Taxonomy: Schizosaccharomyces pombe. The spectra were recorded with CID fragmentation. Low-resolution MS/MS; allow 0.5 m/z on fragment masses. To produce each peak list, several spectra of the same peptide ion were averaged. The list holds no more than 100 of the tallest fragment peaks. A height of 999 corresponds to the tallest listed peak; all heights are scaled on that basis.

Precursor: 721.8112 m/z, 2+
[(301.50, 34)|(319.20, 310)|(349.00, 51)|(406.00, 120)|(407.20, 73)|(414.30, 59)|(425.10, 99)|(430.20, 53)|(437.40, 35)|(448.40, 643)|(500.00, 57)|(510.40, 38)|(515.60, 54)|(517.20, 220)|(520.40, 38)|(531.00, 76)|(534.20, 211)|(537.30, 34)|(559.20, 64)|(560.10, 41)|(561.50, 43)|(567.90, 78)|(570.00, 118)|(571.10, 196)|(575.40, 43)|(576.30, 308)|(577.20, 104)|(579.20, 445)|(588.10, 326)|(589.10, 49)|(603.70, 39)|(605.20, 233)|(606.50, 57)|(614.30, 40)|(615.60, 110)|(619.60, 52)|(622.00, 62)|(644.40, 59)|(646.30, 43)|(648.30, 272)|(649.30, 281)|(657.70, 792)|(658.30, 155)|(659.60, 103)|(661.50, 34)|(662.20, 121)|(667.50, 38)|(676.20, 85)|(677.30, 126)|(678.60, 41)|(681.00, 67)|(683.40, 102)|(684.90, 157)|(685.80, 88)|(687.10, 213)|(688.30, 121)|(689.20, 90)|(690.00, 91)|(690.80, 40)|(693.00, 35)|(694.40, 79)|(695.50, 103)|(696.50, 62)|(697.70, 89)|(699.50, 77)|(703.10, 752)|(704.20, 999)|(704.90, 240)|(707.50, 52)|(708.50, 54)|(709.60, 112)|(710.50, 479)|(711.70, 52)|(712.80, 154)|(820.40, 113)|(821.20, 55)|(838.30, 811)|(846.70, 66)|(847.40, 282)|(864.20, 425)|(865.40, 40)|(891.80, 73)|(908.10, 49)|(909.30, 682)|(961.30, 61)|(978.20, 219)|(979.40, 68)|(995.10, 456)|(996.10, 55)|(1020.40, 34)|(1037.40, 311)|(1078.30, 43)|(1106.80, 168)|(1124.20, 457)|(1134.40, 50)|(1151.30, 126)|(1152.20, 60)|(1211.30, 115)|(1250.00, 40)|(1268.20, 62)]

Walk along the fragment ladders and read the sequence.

The precursor at m/z 721.8112, charge 2+, has a neutral mass of 1441.608 Da.

y ions read from the C-terminal end; the starting point is water plus a proton (19.018):
y? 319.20: +300.18 = a gap that fits H + Y, or N + W (order open)
y? 448.40: +129.20 = E
y? 579.20: +130.80 = M
y? 710.50: +131.30 = M
y? 838.30: +127.80 = K/Q
y? 909.30: +71.00 = A
y? 1037.40: +128.10 = K/Q
y? 1151.30: +113.90 = N
Mass difference, last y ion to MH+: 291.32 = a gap that fits K/Q + Y (order open)

With a proton (1.007) as the starting point, the b ladder from the N-terminus reads:
b? 406.00: +404.99 = a gap, left open
b? 534.20: +128.20 = K/Q
b? 605.20: +71.00 = A
b? 864.20: +259.00 = a gap that fits C + R, or K/Q + M (order open)
b? 1124.20: +260.00 = a gap that fits E + M, or F + L/I, or L/I + M(+15.99), or P + Y (order open)
b? 1211.30: +87.10 = S
Last b ion to whole peptide (MH+, less water): 213.30 = a gap that fits G + R, or N + V (order open)

What the steps support is [291.32 Da]N(K/Q)A(K/Q)MMES[213.30 Da]; they leave the rest open.

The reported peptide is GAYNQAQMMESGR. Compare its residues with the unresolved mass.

291.32 Da is GAY, whose residues add up to 291.122.
213.30 Da is GR, whose residues add up to 213.123.
Whole peptide: calculated 1441.608 Da, measured 1441.608.

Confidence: 0.99
Explained peaks: 838.30 y7, 657.70 y11²⁺, 909.30 y8, 448.40 y4, 710.50 y6, 1124.20 b10, 579.20 y5, 864.20 b8, 1037.40 y9, 319.20 y3, 576.30 y10²⁺, 847.40 b8-NH3, 605.20 b6, 517.20 b5-NH3, 978.20 b9-NH3, 534.20 b5, 712.80 parent-H2O²⁺, 1151.30 y10, 406.00 b4, 1211.30 b11, 1152.20 y10 isotope, 430.20 y4-H2O, 1134.40 y10-NH3, 1020.40 y9-NH3